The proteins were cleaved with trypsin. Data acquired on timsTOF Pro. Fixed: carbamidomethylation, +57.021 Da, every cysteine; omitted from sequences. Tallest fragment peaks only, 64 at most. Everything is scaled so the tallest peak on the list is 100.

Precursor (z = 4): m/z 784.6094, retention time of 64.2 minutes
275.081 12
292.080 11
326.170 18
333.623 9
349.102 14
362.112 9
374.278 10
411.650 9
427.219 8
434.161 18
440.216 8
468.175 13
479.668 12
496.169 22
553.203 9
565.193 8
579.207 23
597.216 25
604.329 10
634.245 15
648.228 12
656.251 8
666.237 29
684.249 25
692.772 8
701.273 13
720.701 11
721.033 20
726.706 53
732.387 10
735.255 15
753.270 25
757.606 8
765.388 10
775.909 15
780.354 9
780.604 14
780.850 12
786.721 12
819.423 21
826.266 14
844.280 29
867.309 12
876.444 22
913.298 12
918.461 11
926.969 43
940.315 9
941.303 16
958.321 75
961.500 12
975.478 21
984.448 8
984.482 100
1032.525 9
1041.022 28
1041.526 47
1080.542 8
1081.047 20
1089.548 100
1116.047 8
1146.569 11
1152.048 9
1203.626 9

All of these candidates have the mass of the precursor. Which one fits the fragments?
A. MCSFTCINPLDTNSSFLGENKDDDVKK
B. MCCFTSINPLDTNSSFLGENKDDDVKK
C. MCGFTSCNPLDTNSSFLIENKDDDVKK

(C)

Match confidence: confident
Ion assignments: 275.081 (CN internal) | 292.080 (b2) | 326.170 (PLD internal) | 349.102 (b3) | 362.112 (SCN internal) | 374.278 (y3) | 427.219 (PLDT internal) | 440.216 (NPLD internal) | 468.175 (a4) | 496.169 (b4) | 579.207 (b5-H2O) | 597.216 (b5) | 604.329 (y5) | 656.251 (a6) | 666.237 (b6-H2O) | 684.249 (b6) | 726.706 (y19+++) | 732.387 (y12++) | 775.909 (y13++) | 780.354 (prec-NH3++++) | 780.604 (prec-NH3++++ isotope) | 780.850 (prec-NH3++++ 2nd isotope) | 819.423 (y14++) | 826.266 (b7-H2O) | 844.280 (b7) | 876.444 (y15++) | 918.461 (y16-NH3++) | 926.969 (y16++) | 940.315 (b8-H2O) | 941.303 (b8-NH3) | 958.321 (b8) | 961.500 (y8) | 975.478 (y17-H2O++) | 984.482 (y17++) | 1032.525 (y18-NH3++) | 1041.022 (y18++) | 1041.526 (y18++ isotope) | 1080.542 (y19-H2O++) | 1081.047 (y19-NH3++) | 1089.548 (y19++) | 1146.569 (y20++) | 1203.626 (y10)